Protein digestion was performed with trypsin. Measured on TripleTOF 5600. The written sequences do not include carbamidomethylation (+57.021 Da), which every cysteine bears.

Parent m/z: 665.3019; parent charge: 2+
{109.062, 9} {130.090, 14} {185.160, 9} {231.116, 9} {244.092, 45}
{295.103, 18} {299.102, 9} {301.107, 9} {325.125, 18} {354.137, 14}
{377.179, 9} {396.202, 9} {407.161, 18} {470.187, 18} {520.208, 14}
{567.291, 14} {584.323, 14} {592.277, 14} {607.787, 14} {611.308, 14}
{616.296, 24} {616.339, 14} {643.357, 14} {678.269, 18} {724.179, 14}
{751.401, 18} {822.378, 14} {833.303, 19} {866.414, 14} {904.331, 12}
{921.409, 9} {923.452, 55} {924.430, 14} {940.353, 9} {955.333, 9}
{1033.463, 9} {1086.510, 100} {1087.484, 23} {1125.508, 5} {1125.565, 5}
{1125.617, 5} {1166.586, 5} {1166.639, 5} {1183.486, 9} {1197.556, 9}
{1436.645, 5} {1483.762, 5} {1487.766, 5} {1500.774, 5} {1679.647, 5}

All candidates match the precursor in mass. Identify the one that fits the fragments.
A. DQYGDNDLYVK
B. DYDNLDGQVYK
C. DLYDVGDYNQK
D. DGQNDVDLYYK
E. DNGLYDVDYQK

Answer A: DQYGDNDLYVK. Matching b and y ions: 8 for A, 2 for B, 2 for C, 2 for D and 3 for E.

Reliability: 0.99
What each peak is:
1086.510: y9+
923.452: y8+
244.092: b2+
751.401: y6+
407.161: b3+
866.414: y7+
607.787: y10++
904.331: b8-NH3+
1183.486: b10+
1197.556: y10-NH3+